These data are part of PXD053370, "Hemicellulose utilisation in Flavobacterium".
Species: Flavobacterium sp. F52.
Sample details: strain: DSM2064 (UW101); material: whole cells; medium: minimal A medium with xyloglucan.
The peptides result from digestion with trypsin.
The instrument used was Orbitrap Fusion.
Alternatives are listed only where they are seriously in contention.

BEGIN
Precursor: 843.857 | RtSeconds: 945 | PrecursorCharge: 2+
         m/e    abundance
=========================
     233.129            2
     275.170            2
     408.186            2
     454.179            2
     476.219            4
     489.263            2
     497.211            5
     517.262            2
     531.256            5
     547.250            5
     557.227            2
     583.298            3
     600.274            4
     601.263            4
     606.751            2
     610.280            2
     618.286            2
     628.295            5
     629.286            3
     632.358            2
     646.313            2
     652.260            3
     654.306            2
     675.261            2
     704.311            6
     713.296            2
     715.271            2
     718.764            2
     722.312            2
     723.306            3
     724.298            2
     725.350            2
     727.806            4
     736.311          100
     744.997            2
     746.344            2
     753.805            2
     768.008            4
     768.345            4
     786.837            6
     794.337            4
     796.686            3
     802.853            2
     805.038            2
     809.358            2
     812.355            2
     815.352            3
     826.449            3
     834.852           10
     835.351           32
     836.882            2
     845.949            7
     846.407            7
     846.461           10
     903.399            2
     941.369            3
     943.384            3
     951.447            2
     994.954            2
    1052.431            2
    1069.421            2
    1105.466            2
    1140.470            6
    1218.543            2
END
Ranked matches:
1. NTPYAAQM[Oxidation]AAEDC[Carbamidomethyl]TK | 0.99
Protein: Small ribosomal subunit protein uS11 (rpsK, A0A1G5J9A0); Neutral mass: 1685.699 Da; Stretches of unproven order: P3-Y4, E11-D12, C13-K15
Interpreted peaks: y3+ = 408.19 | y5+ = 652.26 | y6+ = 723.31 | y7+ = 794.34 | y8+ = 941.37 | y9+ = 1069.42 | y10+ = 1140.47 | y13++ = 736.31 | y14++ = 786.84 | b4+ = 476.22 | b5+ = 547.25 | b6+ = 618.29 | b7+ = 746.34 | y13-CH4SO++ = 704.31 | y13-NH3++ = 727.81 | b6-H2O+ = 600.27 | b6-NH3+ = 601.26 | p-H2O++ = 834.85 | p-NH3++ = 835.35 | PYAAQ internal = 531.26